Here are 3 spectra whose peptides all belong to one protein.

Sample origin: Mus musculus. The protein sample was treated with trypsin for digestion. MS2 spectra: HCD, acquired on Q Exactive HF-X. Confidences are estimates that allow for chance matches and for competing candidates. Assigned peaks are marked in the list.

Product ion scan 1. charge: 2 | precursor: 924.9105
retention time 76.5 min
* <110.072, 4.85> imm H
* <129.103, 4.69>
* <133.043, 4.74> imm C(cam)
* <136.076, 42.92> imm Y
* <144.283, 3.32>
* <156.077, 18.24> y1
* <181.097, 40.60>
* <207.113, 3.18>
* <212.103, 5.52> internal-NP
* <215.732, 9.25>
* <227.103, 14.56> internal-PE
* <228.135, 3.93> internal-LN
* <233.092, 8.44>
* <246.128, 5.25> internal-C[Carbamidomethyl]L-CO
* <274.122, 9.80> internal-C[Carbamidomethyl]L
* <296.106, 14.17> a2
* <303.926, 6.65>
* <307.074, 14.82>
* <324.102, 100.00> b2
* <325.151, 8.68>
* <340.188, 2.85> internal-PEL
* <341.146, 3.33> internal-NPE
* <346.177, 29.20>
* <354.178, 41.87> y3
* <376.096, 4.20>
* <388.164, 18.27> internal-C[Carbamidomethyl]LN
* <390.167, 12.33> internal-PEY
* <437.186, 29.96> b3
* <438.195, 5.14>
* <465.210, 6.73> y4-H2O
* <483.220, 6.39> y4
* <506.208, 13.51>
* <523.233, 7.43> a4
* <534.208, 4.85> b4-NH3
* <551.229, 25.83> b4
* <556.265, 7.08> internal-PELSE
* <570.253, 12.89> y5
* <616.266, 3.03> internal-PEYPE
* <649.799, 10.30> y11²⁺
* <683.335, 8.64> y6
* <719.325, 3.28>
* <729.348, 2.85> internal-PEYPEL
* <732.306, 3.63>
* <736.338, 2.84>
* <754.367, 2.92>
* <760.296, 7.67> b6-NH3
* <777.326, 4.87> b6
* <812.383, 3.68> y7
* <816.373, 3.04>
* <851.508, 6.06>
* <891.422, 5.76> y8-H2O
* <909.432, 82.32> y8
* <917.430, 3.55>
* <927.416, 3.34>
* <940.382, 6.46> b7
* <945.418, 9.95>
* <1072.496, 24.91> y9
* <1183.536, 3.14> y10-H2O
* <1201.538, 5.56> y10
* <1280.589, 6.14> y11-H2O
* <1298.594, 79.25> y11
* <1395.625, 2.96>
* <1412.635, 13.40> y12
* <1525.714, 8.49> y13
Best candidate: YC[Carbamidomethyl]LNPEYPELSEPTH (confident)

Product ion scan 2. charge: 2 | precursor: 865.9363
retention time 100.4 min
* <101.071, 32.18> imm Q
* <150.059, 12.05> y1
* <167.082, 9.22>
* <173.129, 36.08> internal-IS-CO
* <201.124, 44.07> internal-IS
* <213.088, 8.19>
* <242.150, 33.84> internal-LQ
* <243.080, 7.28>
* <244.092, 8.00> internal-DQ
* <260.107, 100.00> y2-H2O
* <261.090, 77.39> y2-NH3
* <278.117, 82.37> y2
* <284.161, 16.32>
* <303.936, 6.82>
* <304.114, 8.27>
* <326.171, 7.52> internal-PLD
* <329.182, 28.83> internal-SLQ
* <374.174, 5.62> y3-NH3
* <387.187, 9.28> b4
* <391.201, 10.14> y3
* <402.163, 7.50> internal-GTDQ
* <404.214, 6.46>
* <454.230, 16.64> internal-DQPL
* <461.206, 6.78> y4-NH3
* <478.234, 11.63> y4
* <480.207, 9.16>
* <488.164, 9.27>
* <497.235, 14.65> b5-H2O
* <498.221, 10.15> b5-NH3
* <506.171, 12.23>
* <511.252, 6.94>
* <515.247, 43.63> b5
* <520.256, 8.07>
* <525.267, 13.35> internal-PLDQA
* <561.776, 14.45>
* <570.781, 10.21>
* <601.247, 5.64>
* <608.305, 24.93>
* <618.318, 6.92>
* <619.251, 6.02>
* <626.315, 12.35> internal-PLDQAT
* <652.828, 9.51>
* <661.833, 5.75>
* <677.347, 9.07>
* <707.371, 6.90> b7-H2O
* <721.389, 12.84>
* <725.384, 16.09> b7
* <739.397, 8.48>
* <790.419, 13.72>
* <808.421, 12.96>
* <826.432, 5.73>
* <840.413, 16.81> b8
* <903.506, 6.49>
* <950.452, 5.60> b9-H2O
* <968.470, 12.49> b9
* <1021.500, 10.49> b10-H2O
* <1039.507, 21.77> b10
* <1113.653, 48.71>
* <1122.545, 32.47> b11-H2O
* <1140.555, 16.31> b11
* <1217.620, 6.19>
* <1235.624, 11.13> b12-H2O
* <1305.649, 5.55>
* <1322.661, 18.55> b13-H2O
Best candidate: LGTDQPLDQATISLQM (confident)

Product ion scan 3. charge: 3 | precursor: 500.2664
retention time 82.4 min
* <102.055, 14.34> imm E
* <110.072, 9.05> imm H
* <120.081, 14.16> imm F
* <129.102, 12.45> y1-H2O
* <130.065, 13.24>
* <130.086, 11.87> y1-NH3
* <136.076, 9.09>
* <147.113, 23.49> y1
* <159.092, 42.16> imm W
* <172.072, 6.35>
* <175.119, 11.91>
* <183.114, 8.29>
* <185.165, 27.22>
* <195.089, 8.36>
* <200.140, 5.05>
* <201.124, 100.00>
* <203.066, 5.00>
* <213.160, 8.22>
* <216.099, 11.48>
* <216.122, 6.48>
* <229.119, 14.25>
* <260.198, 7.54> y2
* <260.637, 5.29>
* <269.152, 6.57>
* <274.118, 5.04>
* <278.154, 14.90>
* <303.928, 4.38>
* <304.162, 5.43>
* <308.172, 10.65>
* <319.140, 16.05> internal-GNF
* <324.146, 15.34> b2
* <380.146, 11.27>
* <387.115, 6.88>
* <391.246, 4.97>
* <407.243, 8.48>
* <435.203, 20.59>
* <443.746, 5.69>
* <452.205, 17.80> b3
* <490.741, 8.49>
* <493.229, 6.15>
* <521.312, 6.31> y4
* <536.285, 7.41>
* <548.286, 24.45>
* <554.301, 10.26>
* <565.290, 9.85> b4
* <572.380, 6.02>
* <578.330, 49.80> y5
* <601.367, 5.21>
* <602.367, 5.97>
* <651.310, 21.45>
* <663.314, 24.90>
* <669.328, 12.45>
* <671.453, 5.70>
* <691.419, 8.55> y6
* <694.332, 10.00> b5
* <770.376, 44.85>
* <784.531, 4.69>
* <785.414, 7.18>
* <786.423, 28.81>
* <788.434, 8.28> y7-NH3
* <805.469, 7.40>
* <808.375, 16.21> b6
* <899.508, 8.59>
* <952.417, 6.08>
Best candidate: WHQLENIGNFIK (confident)

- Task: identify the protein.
  Calponin-1 (Cnn1, Q08091).

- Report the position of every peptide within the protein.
  WHQLENIGNFIK (82-93), LGTDQPLDQATISLQM (193-208), YCLNPEYPELSEPTH (272-286).

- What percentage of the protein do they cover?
  covered=43; length=297 residues; coverage=14%